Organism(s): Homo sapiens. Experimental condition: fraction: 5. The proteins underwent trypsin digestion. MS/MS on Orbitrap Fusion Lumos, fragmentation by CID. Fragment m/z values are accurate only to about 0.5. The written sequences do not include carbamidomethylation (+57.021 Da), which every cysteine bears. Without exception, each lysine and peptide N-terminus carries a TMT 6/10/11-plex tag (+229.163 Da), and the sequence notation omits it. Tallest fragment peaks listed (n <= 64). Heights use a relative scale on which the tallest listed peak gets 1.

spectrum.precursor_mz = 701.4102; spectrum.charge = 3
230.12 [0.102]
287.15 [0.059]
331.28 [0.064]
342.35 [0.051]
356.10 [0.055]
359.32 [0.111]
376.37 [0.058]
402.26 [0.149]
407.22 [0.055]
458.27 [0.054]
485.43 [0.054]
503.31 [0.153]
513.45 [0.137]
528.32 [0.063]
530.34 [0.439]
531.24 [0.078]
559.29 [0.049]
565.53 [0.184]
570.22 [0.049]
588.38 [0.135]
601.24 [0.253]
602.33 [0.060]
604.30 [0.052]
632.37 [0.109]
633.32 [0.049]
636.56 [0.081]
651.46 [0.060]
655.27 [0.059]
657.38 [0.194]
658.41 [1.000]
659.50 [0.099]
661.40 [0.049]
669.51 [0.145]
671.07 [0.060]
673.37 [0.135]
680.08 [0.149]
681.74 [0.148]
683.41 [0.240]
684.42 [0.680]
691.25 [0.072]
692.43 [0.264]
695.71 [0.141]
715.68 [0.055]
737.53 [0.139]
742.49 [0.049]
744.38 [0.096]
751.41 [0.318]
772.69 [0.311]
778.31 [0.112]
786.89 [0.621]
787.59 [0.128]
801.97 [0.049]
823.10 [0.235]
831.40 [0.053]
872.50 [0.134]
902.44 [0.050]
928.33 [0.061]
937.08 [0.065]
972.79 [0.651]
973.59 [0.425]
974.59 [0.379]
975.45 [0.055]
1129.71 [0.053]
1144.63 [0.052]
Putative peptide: EVTNASAAGNKAPGK, 99%
PTMs: only the fixed ones
Theoretical neutral mass: 2101.2100 Da
Precursor error: -0.6 ppm
Share of listed intensity explained: 38%
Backbone bonds with an ion: 12 of 14
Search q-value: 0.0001
From protein: DNA polymerase delta subunit 3 (POLD3, Q15054)
Species: Homo sapiens
Neutral mass: 2101.209 Da
Assignments: 786.89 b12++, 530.34 y3, 751.41 b11++, 772.69 y12++, 601.24 y4 or y8++, 823.10 y13++, 565.53 y7++, 680.08 y10++, 695.71 parent-H2O+++, 513.45 y3-NH3, 673.37 b4, 872.50 y14++, 359.32 b1 or y1-NH3, 744.38 b5, 636.56 y9++, 331.28 a1, 655.27 b4-H2O, 376.37 y1, 715.68 y11++, 458.27 b2, 831.40 b6, 1129.71 y7, 1144.63 b10, 902.44 b7, 559.29 b3, 742.49 b11-H2O++